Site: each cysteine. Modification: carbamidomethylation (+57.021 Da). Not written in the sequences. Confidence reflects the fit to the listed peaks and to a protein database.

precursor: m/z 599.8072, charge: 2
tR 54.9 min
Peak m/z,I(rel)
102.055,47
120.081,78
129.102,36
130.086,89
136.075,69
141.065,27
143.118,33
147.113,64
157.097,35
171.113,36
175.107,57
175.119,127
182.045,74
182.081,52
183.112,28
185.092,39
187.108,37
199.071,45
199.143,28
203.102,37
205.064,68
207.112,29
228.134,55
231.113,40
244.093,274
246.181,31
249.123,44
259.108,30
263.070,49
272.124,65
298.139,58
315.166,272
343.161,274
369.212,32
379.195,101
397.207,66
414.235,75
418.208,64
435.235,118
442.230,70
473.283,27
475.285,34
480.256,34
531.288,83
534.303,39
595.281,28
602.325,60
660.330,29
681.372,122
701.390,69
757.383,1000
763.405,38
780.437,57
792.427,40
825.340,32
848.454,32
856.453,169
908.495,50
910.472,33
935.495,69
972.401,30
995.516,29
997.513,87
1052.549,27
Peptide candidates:
1) AGDVVPELGADR, probability 99%
Modified residues: none
Precursor mass error: +0.7 ppm
Backbone bonds with an ion: 7 of 11
From protein: 4-alpha-glucanotransferase (AXG93_1175s1080, A0A176VMC8)
Protein positions: 237-248
Taxon: Marchantia polymorpha
Matched peaks: 102.055 immonium E; 143.118 int(LG-CO); 171.113 int(LG); 175.119 y1; 199.143 int(VV); 244.093 b3; 272.124 int(GDV); 315.166 a4; 343.161 b4; 379.195 y7^2; 397.207 int(PELG); 414.235 a5; 418.208 y4; 442.230 b5; 531.288 y5; 660.330 y6; 757.383 y7; 763.405 b8-H2O; 856.453 y8
Another precursor seems to contribute: DM[Oxidation]SFVEAVQR (2+), giving 263.070 b2; 473.283 y4; 602.325 y5; 701.390 y6; 935.495 y8

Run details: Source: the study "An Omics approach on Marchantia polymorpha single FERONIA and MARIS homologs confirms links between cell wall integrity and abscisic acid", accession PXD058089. Taxon: Marchantia polymorpha. Sample details: run type: fraction series; material: thallus with rhizoids; pooled conditions: Tak-1, Tak-2, Mpfer-1, Mpmri-1; extract: strong cation exchange fractionation; fraction: SCX fraction 5. The proteins underwent trypsin digestion. Fragmentation by HCD; spectra measured on Q Exactive Plus.